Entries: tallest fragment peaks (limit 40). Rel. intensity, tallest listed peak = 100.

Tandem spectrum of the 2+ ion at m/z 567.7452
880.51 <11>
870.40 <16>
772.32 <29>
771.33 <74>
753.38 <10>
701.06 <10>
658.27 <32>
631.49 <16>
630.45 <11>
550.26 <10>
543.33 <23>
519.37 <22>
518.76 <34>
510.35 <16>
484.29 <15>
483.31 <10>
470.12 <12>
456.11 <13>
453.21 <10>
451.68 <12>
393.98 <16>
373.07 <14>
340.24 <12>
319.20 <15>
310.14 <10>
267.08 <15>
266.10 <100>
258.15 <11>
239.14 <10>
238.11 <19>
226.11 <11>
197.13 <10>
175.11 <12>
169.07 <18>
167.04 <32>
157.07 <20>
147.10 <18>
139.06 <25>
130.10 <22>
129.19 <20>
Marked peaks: {"y1 +K": 147.10, "y3 +GD": 319.20, "y4 +H": 456.11, "y5 +S": 543.33, "y6 +D": 658.27, "y7 +L": 771.33, "y8 +V": 870.40, "y9^2 +P": 484.29, "y1-17": 130.10, "y7-18": 753.38, "b2-98": 167.04, "b3-98": 266.10, "prec-98^2": 518.76, "y7 iso1": 772.32}
Ranked matches:
* S(ph)PVLDSHGDK (99%)
Mods: phosphorylation on S1
Elemental formula: C44H72N13O20P
Calculated monoisotopic mass: 1133.4754 Da
Backbone bonds with an ion: 8 of 9
Protein match: Protein prune homolog 2 (Prune2, Q52KR3)
Position in protein: 1876-1885
Residues whose order the peaks leave open: G8-D9

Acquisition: The biological source of the sample is Mus musculus. Instrument of acquisition: Orbitrap Fusion Lumos. Fragment tolerance: 0.5 m/z.